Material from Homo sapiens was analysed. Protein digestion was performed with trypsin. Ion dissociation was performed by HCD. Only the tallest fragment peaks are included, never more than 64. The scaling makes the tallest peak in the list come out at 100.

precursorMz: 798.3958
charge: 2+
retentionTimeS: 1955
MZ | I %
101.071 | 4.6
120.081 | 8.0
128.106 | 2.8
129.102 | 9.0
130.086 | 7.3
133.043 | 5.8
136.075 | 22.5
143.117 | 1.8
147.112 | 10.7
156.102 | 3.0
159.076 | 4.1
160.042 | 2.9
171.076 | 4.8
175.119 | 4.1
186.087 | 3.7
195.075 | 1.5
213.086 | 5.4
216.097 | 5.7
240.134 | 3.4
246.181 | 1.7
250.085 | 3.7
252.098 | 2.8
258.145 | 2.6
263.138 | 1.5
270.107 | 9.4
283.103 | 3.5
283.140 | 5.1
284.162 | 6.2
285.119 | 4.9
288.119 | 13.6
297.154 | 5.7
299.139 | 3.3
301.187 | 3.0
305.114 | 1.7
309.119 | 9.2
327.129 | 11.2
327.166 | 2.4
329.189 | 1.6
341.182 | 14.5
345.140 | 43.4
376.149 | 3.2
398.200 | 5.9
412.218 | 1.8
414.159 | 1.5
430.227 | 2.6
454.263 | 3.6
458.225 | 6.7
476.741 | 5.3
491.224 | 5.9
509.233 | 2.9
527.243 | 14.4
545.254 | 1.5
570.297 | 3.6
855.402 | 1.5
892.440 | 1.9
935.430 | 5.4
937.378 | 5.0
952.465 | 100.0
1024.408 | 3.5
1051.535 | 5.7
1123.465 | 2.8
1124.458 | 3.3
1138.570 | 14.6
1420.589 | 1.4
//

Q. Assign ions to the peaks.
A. y1 +R at 175.119, y3 +GP at 329.189, y6 +GPS at 570.297, y9 +GPM at 855.402, y10 +P at 952.465, y10++ at 476.741, y11 +V at 1051.535, y12 +S at 1138.570, b3 +[+42.0106]-STG at 288.119, b4 +G at 345.140, b5 +I at 458.225, b6 +S at 545.254, y10-NH3 at 935.430, b2-H2O at 213.086, b3-H2O at 270.107, b4-H2O at 327.129, b6-H2O at 527.243, a5 at 430.227, internal-TG at 159.076, internal-TGG at 216.097, internal-GIS-H2O at 240.134, internal-GIS at 258.145, internal-SVP at 284.162, internal-SVPG at 341.182

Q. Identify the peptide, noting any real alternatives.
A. [+42.0106]-STGGISVPGPMGPSGPR
How sure: high, 99%

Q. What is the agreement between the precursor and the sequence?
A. The calculated m/z comes out at 798.3959, for an error of -0.2 ppm.